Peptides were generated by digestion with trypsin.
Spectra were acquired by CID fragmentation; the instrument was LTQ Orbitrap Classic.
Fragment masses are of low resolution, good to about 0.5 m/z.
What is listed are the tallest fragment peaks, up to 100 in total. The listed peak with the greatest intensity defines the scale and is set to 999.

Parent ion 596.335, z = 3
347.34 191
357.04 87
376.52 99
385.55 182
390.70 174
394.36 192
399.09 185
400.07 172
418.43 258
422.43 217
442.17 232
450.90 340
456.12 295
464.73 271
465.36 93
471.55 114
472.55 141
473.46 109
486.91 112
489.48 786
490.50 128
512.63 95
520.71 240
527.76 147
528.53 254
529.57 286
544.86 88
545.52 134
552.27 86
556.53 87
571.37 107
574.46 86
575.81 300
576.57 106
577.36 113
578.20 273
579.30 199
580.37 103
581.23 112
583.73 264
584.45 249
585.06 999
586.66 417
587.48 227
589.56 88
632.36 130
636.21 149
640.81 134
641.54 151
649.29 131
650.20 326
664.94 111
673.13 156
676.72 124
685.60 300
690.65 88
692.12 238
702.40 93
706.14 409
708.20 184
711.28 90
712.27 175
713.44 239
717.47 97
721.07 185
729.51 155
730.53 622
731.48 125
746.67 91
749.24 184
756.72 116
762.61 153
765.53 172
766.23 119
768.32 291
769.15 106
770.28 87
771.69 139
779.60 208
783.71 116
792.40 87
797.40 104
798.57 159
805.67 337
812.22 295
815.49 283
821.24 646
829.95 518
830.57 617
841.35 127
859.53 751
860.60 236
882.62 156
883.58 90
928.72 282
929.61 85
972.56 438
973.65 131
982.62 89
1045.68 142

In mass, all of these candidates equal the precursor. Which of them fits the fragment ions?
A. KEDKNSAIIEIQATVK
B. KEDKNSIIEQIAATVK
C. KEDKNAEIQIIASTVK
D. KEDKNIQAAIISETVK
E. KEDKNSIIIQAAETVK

Chosen: B (KEDKNSIIEQIAATVK). Counting the matched b and y ions gives 13 for A, 21 for B, 18 for C, 12 for D and 17 for E.

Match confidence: 0.99
Peaks accounted for: y3 347.34, y4 418.43, y9++ 486.91, y5 489.48, y5 iso1 490.50, b9++ 529.57, b11++ 650.20, b12++ 685.60, b6 702.40, y13++ 708.20, b13++ 721.07, y7 730.53, y7 iso1 731.48, y14++ 765.53, b14++ 771.69, b7 815.49, b15++ 821.24, y15++ 829.95, y8 859.53, y8 iso1 860.60, b8 928.72, b8 iso1 929.61, y9 972.56, y9 iso1 973.65